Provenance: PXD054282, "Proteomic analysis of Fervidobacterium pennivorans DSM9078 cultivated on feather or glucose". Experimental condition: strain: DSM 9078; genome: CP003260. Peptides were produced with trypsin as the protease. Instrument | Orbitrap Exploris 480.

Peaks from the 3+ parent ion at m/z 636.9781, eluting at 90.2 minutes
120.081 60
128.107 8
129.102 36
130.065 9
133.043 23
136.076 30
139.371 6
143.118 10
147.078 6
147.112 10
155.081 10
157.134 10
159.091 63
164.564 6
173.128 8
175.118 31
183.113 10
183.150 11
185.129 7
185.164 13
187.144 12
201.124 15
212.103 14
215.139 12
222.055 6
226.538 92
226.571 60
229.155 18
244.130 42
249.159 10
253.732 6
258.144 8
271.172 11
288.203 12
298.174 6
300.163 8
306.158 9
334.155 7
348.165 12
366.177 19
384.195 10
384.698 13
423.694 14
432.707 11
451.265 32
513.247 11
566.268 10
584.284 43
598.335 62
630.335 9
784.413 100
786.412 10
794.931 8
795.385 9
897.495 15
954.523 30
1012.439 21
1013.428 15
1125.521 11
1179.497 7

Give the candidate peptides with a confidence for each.
EVHFAPNC(cam)GLWFYLR, 99%

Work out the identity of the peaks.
[(784.413, "y5"), (159.091, "immonium W"), (598.335, "y4"), (120.081, "immonium F"), (584.284, "b5"), (451.265, "y3"), (175.118, "y1"), (954.523, "y7"), (136.076, "immonium Y"), (133.043, "immonium C(cam)"), (1012.439, "b9"), (366.177, "b3"), (897.495, "y6"), (201.124, "a2"), (212.103, "internal PN"), (288.203, "y2"), (348.165, "b3-H2O"), (271.172, "y2-NH3"), (1125.521, "b10"), (513.247, "b4"), (384.195, "y5-NH3 2+"), (566.268, "b5-H2O"), (306.158, "internal WF-CO"), (795.385, "b7"), (334.155, "internal WF")]

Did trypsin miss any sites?
No, none.